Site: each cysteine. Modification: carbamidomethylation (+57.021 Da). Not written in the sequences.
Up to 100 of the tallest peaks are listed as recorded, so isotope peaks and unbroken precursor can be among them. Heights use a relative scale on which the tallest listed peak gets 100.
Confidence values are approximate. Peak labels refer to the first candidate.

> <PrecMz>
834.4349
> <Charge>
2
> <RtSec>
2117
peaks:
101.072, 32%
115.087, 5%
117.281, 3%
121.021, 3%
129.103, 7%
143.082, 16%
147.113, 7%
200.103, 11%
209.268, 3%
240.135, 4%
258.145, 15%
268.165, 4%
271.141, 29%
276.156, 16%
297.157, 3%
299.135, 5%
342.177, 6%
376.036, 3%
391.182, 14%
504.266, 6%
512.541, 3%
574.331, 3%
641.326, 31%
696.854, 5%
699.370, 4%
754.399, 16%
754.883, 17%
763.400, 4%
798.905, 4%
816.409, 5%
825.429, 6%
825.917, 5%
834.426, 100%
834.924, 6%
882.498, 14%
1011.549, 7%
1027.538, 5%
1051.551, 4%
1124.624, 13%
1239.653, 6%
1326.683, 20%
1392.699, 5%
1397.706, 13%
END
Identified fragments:
imm. Q 101.072
y5 641.326
b3 271.141
y11 1326.683
y13-NH3²⁺ 754.883
y6 754.399
y2 276.156
b2 143.082
y2-H2O 258.145
y7 882.498
y3 391.182
y12 1397.706
y9 1124.624
internal AQ 200.103
y8 1011.549
y1-H2O 129.103
y1 147.113
y10 1239.653
b4 342.177
y4 504.266
precursor-H2O²⁺ 825.429
b10 1027.538
b13²⁺ 696.854
a2 115.087
b13 1392.699
precursor-NH3²⁺ 825.917
y14²⁺ 798.905
y12²⁺ 699.370
y13²⁺ 763.400
ID: AAQASDLEKIHLDEK
Confidence: 0.99
Alternative assignments: none close
Mods: none | Elemental formula: C71H118N20O26 | Matched intensity: 70% | Cleavages seen: 14 of 14 | Protein match: Transaldolase (TALDO1, P37837) | Taxon: Homo sapiens | Neutral mass: 1666.855 Da | Order not shown by the fragments: none

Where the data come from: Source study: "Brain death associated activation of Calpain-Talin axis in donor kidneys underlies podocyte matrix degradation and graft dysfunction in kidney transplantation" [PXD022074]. This one is from Homo sapiens. Recorded for this sample: run type: fraction series; material: kidney cortex biopsy, pooled; fraction: gel slice 16. The proteins had been digested by trypsin. Analysis was carried out on Q Exactive HF.